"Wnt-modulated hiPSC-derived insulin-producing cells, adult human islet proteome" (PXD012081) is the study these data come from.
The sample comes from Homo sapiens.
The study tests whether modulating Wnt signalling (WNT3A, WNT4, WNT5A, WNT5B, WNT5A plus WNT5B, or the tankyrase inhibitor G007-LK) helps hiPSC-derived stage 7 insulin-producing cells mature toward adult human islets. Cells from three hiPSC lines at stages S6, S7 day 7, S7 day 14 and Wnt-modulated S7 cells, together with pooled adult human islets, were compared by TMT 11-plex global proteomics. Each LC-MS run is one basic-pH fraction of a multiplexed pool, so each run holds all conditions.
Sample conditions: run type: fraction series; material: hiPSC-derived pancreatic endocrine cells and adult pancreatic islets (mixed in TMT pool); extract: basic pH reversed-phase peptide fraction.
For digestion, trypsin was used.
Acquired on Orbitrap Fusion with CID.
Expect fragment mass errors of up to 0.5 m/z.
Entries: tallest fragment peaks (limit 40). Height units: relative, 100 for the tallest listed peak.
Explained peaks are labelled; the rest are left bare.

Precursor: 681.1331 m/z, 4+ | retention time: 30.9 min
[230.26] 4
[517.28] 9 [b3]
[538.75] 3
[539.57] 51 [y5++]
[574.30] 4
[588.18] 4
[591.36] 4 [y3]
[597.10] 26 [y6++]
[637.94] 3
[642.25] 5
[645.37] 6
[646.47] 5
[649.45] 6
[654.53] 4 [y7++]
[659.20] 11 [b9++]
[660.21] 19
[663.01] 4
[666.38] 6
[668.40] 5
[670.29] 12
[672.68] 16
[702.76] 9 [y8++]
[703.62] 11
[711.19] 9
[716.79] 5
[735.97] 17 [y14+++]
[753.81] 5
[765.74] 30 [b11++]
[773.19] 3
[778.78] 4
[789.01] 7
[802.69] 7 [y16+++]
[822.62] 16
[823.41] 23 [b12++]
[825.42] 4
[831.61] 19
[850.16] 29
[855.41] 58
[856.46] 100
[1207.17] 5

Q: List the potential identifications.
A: (tmt)-SAEGPSTTK(tmt)PDDK(tmt)EQSK(tmt)
Confidence in the match: very strong, 99%
Could also be: none

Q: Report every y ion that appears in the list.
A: y3, y5, y6, y7, y8, y14 and y16.